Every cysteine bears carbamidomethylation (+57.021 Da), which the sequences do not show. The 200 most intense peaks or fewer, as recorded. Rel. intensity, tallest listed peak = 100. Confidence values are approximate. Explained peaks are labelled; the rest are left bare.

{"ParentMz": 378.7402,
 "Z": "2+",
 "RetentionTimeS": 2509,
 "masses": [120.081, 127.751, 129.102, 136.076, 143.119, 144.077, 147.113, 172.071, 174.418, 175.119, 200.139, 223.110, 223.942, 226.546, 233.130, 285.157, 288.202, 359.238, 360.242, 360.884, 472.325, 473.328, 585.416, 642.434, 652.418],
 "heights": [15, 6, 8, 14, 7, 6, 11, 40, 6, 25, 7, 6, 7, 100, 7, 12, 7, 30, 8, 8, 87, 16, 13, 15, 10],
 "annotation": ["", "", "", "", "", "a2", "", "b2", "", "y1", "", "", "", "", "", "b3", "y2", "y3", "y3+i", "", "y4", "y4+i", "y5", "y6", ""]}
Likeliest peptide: NGILALR
Probability: 0.99
Mods: none | Bond coverage: 6 of 6 | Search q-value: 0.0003

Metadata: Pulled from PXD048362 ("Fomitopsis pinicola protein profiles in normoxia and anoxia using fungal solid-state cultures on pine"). The sample originates from Fomitopsis pinicola. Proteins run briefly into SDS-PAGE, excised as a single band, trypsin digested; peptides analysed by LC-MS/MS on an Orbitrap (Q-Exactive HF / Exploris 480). Proteolytic enzyme: trypsin. Instrument: Orbitrap Exploris 480.